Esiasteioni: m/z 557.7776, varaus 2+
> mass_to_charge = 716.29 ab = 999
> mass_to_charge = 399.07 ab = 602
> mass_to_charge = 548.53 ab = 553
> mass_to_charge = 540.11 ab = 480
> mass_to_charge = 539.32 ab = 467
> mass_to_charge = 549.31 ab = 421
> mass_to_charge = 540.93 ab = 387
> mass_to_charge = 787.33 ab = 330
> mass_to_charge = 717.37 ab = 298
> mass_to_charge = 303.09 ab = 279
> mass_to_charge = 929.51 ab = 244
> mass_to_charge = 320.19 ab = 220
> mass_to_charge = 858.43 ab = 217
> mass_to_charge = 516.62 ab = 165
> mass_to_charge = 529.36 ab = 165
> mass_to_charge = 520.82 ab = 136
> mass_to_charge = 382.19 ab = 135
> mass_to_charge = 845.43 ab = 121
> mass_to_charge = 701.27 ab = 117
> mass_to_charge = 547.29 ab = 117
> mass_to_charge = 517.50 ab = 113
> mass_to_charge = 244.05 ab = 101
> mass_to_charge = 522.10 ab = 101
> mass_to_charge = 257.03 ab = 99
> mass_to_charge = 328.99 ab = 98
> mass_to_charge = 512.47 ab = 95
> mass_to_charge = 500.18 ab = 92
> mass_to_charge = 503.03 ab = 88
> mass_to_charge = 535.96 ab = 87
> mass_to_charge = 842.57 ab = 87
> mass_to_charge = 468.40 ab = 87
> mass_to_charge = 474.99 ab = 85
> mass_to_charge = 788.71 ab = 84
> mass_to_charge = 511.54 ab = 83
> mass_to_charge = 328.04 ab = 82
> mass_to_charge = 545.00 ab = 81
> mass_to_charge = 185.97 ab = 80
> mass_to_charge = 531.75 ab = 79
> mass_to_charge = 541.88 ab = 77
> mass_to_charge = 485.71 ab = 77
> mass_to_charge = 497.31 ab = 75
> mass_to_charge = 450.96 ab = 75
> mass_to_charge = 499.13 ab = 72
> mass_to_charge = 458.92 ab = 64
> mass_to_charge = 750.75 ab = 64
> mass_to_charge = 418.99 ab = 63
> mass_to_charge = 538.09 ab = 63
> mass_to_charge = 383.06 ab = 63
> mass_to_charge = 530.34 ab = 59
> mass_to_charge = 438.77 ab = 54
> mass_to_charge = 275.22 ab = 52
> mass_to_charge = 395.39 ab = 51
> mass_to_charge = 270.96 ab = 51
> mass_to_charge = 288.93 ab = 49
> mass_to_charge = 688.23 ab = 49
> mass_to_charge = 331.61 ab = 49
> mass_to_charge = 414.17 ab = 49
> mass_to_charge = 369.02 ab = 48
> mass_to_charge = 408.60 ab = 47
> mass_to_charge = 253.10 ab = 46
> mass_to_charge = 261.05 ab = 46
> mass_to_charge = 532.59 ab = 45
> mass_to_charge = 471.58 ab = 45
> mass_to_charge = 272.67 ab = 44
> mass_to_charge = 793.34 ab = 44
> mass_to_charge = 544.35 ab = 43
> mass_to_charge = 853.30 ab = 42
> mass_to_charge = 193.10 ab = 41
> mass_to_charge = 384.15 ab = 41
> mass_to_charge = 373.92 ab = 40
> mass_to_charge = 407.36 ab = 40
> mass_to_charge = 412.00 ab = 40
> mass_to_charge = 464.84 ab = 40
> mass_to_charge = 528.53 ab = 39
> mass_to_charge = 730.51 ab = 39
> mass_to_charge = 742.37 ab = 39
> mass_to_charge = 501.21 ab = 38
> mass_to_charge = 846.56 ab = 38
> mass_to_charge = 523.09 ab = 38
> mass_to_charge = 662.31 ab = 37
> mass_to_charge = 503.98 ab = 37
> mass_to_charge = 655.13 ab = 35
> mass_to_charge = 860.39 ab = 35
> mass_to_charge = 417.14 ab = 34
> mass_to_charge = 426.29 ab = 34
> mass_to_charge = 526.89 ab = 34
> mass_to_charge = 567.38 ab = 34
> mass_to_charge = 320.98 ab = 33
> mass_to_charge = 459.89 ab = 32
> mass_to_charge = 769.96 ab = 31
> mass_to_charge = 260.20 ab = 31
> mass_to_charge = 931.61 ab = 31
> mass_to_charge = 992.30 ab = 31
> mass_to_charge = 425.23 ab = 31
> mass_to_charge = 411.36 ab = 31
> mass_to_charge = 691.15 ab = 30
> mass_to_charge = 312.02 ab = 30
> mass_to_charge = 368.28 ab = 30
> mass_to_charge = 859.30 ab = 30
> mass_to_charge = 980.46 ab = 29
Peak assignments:
m/z 185.97: b2
m/z 257.03: b3
m/z 328.04: b4
m/z 382.19: b5-NH3
m/z 399.07: b5
m/z 529.36: y10^2
m/z 548.53: parent-H2O^2
m/z 716.29: y6
m/z 717.37: y6 iso1
m/z 787.33: y7
m/z 858.43: y8
m/z 859.30: y8 iso1
m/z 929.51: y9
Match: GQAAAPSIEDR, high
PTMs: none
Chemical formula: C45H75N15O18
Calculated monoisotopic mass: 1113.5415 Da
Precursor error: -0.7 ppm
Intensity explained: 35%
Cleavages seen: 5 of 10
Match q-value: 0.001

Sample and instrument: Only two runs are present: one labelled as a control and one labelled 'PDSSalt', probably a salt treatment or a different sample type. Digestion: trypsin. Tandem mass spectra were obtained by CID. Fragments were measured at unit resolution, so match them within 0.5 m/z.